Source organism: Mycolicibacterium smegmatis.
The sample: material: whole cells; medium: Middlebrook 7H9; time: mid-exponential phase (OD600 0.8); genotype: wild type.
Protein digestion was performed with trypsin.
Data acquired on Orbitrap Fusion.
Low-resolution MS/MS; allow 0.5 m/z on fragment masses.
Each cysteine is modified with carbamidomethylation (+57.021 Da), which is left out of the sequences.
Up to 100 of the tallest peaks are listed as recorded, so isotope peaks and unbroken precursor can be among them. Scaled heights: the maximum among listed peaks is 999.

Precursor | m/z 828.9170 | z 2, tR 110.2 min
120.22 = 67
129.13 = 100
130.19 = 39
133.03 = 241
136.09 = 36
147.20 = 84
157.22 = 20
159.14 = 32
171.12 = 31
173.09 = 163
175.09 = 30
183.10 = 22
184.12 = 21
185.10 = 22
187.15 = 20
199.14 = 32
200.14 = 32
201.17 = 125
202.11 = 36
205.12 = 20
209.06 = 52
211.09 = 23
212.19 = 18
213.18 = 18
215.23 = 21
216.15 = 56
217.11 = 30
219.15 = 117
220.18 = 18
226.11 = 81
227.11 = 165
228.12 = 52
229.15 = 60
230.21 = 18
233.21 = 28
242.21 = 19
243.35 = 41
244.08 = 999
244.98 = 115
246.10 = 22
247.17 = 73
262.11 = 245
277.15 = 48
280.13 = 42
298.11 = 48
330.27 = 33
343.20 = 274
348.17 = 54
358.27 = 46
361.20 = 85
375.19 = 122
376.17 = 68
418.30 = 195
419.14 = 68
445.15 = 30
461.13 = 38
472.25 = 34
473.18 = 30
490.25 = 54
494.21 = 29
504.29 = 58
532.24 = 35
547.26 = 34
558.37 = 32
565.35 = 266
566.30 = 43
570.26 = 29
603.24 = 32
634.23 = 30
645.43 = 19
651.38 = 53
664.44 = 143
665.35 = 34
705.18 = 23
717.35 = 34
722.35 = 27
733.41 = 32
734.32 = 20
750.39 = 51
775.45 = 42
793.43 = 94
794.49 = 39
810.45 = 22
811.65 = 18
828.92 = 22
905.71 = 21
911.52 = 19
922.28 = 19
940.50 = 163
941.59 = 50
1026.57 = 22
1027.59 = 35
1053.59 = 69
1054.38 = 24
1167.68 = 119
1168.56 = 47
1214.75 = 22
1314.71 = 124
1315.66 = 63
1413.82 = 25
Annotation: 147.20 y(1) +K, 262.11 y(2) +D, 361.20 y(3) +V, 418.30 y(4) +G, 565.35 y(5) +F, 664.44 y(6) +V, 793.43 y(7) +E, 940.50 y(8) +F, 1053.59 y(9) +L, 1167.68 y(10) +N, 1314.71 y(11) +F, 1413.82 y(12) +V, 244.08 b(2) +DQ, 343.20 b(3) +V, 490.25 b(4) +F, 717.35 b(6) +NL, 129.13 y(1)-H2O, 775.45 y(7)-H2O, 226.11 b(2)-H2O, 227.11 b(2)-NH3, 472.25 b(4)-H2O, 216.15 a(2), 120.22 F immonium, 419.14 y(4) M+1, 566.30 y(5) M+1, 665.35 y(6) M+1, 794.49 y(7) M+1, 941.59 y(8) M+1, 1168.56 y(10) M+1, 1315.66 y(11) M+1
Call: DQVFNLFEVFGVDK
How sure: 0.99
Modified residues: none
Chemical formula: C78H113N17O23
Precursor mass error: -0.0 ppm
Matched intensity: 57%
Backbone bonds with an ion: 12 of 13
Residues whose order the peaks leave open: D1-Q2